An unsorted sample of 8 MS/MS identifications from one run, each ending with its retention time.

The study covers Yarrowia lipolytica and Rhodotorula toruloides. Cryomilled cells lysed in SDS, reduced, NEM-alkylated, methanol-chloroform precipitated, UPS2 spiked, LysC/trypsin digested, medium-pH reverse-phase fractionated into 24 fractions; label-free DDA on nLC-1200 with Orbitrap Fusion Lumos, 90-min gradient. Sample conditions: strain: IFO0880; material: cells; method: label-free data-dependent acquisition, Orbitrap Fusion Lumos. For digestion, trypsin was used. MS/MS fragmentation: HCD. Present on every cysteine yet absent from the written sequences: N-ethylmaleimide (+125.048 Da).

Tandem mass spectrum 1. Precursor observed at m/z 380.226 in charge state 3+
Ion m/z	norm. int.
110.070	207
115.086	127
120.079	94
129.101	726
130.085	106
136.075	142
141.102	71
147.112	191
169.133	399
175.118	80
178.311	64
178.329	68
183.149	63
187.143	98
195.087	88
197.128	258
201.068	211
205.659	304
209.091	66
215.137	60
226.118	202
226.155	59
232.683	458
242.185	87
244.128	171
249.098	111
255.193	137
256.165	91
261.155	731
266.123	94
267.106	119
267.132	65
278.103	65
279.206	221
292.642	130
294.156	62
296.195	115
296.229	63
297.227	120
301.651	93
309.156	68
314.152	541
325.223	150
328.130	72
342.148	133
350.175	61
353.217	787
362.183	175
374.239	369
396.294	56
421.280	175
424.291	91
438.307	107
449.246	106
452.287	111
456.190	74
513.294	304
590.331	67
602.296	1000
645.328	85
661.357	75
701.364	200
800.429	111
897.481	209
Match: IKPVVCINK (prob. 99%)
Fragment assignments:
- y(1)-18, 129.10
- y(1)-17, 130.09
- y(1), 147.11
- b(2), 242.19
- y(2)-17, 244.13
- y(2), 261.16
- PVV internal, 296.20
- y(4)^2, 301.65
- KPV internal, 325.22
- y(3), 374.24
- b(4)-17, 421.28
- KPVV internal, 424.29
- b(4), 438.31
- y(7)^2, 449.25
- CIN internal, 456.19
- y(8)^2, 513.29
- y(4), 602.30
- y(5), 701.36
- y(6), 800.43
- y(7), 897.48
Retention time: 45.6 min

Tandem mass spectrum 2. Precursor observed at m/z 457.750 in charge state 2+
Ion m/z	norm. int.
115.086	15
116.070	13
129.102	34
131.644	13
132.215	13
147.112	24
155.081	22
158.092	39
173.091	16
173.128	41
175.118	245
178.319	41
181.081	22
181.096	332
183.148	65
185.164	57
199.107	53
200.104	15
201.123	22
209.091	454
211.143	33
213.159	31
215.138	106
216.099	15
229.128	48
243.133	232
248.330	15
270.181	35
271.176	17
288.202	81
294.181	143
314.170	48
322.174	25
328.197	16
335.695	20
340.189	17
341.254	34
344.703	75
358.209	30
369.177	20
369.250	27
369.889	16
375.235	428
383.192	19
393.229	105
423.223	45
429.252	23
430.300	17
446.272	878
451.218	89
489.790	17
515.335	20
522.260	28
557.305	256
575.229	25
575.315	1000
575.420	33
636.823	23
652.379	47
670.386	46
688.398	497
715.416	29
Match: EPIEASIR (prob. 99%)
Fragment assignments:
- y(1)-17, 158.09
- SI-28 internal, 173.13
- y(1), 175.12
- PI-28 internal, 183.15
- a(2), 199.11
- SI internal, 201.12
- b(2)-18, 209.09
- PI internal, 211.14
- IE-28 internal, 215.14
- IE internal, 243.13
- y(2)-17, 271.18
- y(2), 288.20
- IEA internal, 314.17
- b(3)-18, 322.17
- y(6)-18^2, 335.70
- b(3), 340.19
- y(6)^2, 344.70
- y(3)-17, 358.21
- y(3), 375.24
- y(7)^2, 393.23
- y(4), 446.27
- b(4)-18, 451.22
- b(5)-18, 522.26
- y(5)-18, 557.31
- y(5), 575.32
- y(6)-18, 670.39
- y(6), 688.40
Retention time: 34.5 min

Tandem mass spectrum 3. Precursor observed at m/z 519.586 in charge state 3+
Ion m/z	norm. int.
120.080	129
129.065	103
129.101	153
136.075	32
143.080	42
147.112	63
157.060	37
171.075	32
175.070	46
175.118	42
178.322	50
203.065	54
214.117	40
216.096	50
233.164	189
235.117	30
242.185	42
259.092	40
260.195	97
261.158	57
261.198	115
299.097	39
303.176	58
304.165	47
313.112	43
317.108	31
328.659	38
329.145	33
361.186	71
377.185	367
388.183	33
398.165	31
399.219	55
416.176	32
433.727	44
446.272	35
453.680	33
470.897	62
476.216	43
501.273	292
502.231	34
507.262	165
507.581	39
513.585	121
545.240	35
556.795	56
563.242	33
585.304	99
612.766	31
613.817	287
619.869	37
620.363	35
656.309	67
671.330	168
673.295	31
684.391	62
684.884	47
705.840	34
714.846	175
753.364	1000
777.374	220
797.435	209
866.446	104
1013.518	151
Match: GASDGGVFIPHSEQR (prob. 99%)
Fragment assignments:
- imm(F), 120.08
- b(2), 129.07
- SD-28 internal, 175.07
- y(1), 175.12
- SD internal, 203.07
- GGV internal, 214.12
- b(3), 216.10
- FI-28 internal, 233.16
- PH internal, 235.12
- FI internal, 261.16
- y(2), 303.18
- GVF internal, 304.17
- b(4)-18, 313.11
- SDGG internal, 317.11
- y(5)^2, 328.66
- DGGV internal, 329.15
- GGVF internal, 361.19
- y(6)^2, 377.19
- y(7)^2, 433.73
- y(4)-17, 502.23
- y(8)^2, 507.26
- prec-18^3, 513.59
- y(9)^2, 556.80
- y(10)^2, 585.30
- y(11)^2, 613.82
- y(5), 656.31
- y(12)^2, 671.33
- b(8)-18, 673.30
- y(13)-18^2, 705.84
- y(13)^2, 714.85
- y(6), 753.36
- y(7), 866.45
- y(8), 1013.52
Retention time: 37.3 min

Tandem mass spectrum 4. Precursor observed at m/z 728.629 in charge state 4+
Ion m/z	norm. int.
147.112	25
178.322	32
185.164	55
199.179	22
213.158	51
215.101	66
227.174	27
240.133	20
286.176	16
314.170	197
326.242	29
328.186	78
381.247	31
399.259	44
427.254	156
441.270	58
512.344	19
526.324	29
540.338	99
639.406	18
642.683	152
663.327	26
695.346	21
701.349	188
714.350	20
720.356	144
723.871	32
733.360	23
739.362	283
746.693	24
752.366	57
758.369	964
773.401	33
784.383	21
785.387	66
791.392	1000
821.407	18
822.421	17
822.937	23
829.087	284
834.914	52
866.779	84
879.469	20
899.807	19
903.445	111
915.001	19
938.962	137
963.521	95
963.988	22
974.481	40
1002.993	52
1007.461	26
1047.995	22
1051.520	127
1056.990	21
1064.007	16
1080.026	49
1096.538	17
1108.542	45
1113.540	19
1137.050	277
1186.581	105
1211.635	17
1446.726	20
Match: VDVLIVGGGPGAAHTIEGLRDEGYMGSIK (prob. 99%)
Fragment assignments:
- y(1), 147.11
- VL-28 internal, 185.16
- LI-28 internal, 199.18
- VL internal, 213.16
- b(2), 215.10
- LI internal, 227.17
- a(3), 286.18
- b(3), 314.17
- VLI internal, 326.24
- DVL internal, 328.19
- a(4), 399.26
- b(4), 427.25
- DVLI internal, 441.27
- a(5), 512.34
- b(5), 540.34
- b(6), 639.41
- y(12)^2, 663.33
- y(20)^3, 701.35
- y(21)^3, 720.36
- y(22)^3, 739.36
- y(23)^3, 758.37
- y(14)^2, 784.38
- y(24)^3, 791.39
- y(25)^3, 829.09
- y(15)^2, 834.91
- y(26)^3, 866.78
- y(27)^3, 899.81
- y(16)^2, 903.45
- y(17)^2, 938.96
- y(18)^2, 974.48
- y(19)^2, 1002.99
- y(20)^2, 1051.52
- y(21)^2, 1080.03
- y(22)^2, 1108.54
- y(23)^2, 1137.05
- y(24)^2, 1186.58
Retention time: 72.9 min

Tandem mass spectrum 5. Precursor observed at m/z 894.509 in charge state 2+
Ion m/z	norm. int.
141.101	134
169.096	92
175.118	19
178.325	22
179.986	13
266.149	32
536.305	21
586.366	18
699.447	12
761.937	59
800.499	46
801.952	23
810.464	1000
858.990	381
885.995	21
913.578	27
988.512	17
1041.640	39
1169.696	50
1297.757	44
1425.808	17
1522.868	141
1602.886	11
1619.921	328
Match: APPPQQQQITLGQILR (prob. 99%)
Fragment assignments:
- a(2), 141.10
- b(2), 169.10
- y(1), 175.12
- b(3), 266.15
- y(5), 586.37
- y(6), 699.45
- y(13)^2, 761.94
- y(7), 800.50
- y(14)-17^2, 801.95
- y(14)^2, 810.46
- y(15)^2, 858.99
- prec-17^2, 886.00
- y(8), 913.58
- b(9), 988.51
- y(9), 1041.64
- y(10), 1169.70
- y(11), 1297.76
- y(12), 1425.81
- y(13), 1522.87
- y(14)-17, 1602.89
- y(14), 1619.92
Retention time: 68.5 min

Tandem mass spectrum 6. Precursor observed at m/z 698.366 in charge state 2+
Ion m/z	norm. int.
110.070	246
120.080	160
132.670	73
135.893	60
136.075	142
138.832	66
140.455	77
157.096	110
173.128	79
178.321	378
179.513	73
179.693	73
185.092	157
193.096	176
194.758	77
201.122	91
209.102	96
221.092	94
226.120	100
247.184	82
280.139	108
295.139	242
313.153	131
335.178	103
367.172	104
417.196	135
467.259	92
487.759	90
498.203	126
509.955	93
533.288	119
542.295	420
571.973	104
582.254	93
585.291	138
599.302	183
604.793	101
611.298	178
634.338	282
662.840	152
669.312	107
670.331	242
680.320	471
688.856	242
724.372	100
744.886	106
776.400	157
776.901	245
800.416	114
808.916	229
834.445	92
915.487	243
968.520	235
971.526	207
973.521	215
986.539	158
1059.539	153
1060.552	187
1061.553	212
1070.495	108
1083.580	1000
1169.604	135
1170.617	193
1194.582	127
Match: AGPSPATSIFLTHP (prob. 99%)
Fragment assignments:
- imm(H), 110.07
- imm(F), 120.08
- b(3), 226.12
- b(4)-18, 295.14
- b(4), 313.15
- y(4), 467.26
- y(10)-18^2, 533.29
- y(10)^2, 542.30
- y(12)^2, 634.34
- y(13)^2, 662.84
- b(8), 669.31
- y(8), 915.49
- y(9)-18, 968.52
- y(9), 986.54
- y(10), 1083.58
- y(11), 1170.62
Retention time: 67.7 min

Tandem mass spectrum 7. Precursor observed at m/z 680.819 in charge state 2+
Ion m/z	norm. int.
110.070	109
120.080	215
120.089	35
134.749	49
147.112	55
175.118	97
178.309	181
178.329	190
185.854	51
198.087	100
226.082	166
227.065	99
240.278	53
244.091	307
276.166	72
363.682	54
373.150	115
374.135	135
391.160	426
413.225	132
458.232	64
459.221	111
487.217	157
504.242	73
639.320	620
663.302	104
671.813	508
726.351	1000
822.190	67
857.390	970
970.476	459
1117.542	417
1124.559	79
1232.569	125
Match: QDFLMSPEHTR (prob. 99%)
Fragment assignments:
- imm(H), 110.07
- imm(F), 120.08
- y(1), 175.12
- b(2)-18, 226.08
- b(2)-17, 227.07
- b(2), 244.09
- y(2), 276.17
- y(6)^2, 363.68
- b(3)-18, 373.15
- b(3)-17, 374.14
- b(3), 391.16
- y(3), 413.23
- b(4)-17, 487.22
- b(4), 504.24
- y(5), 639.32
- prec-18^2, 671.81
- y(6), 726.35
- y(7), 857.39
- y(8), 970.48
- y(9), 1117.54
- y(10), 1232.57
Retention time: 41.3 min

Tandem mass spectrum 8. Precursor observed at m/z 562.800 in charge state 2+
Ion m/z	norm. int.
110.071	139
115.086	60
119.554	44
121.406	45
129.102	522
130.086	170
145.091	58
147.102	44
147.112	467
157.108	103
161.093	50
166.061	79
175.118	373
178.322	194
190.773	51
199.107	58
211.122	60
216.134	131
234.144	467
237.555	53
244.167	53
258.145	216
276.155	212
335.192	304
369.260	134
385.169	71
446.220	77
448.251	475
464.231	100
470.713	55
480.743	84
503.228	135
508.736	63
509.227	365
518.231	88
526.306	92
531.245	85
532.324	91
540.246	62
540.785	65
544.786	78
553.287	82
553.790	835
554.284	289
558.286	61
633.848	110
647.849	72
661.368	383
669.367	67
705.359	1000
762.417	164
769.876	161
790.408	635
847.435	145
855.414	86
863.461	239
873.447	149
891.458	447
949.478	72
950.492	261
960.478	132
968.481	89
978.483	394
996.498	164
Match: RIVYEETSK (prob. 99%)
Fragment assignments:
- y(1)-18, 129.10
- y(1)-17, 130.09
- y(1), 147.11
- y(2)-18, 216.13
- y(2), 234.14
- y(3), 335.19
- b(3), 369.26
- y(4)-18, 446.22
- y(4), 464.23
- b(8)-18^2, 480.74
- b(4), 532.32
- prec-18^2, 553.79
- prec-17^2, 554.28
- b(5), 661.37
- a(6), 762.42
- b(6), 790.41
- y(7), 855.41
- a(7), 863.46
- b(7)-18, 873.45
- b(7), 891.46
- y(8)-18, 950.49
- b(8)-18, 960.48
- y(8), 968.48
- b(8), 978.48
Retention time: 18.6 min